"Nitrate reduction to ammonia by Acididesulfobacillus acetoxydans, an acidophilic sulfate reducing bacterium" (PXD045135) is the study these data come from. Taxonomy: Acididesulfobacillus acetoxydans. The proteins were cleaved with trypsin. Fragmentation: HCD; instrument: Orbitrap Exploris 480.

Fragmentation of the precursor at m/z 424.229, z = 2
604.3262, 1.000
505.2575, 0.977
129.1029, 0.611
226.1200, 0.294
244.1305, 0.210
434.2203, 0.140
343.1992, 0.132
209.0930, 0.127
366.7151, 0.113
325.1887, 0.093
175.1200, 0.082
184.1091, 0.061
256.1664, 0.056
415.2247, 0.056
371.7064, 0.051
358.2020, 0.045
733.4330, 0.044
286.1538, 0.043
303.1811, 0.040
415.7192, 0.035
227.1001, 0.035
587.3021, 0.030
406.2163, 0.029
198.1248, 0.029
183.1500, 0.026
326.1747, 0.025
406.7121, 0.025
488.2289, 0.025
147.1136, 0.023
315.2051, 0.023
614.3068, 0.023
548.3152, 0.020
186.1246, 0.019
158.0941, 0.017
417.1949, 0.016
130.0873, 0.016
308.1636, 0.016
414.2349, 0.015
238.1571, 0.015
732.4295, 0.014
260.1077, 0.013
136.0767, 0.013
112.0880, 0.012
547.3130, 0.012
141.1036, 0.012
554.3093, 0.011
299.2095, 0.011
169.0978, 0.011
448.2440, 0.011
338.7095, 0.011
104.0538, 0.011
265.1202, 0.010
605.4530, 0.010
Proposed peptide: DKVAMQR [firm]
Modified residues: none | Calculated mass: 846.4382 Da | Bond coverage: 6 of 6 | Protein: Chaperone protein DnaK (dnaK, A0A8S0WDN3) | Location: 226-232 | Precursor neutral mass: 846.443 Da | Stretches of unproven order: none
Explained peaks: y5 at 604.3262, y4 at 505.2575, b2-H2O at 226.1200, b2 at 244.1305, y3 at 434.2203, b3 at 343.1992, y6++ at 366.7151, b3-H2O at 325.1887, y1 at 175.1200, parent-H2O++ at 415.2247, y6-NH3++ at 358.2020, y2-NH3 at 286.1538, y2 at 303.1811, parent-NH3++ at 415.7192, y5-NH3 at 587.3021, b3-NH3 at 326.1747, y4-NH3 at 488.2289, a3 at 315.2051, y1-NH3 at 158.0941, y3-NH3 at 417.1949, b4 at 414.2349, y6 at 732.4295, internal MQ at 260.1077, R-NH3 immonium at 112.0880, internal KVA at 299.2095, M immonium at 104.0538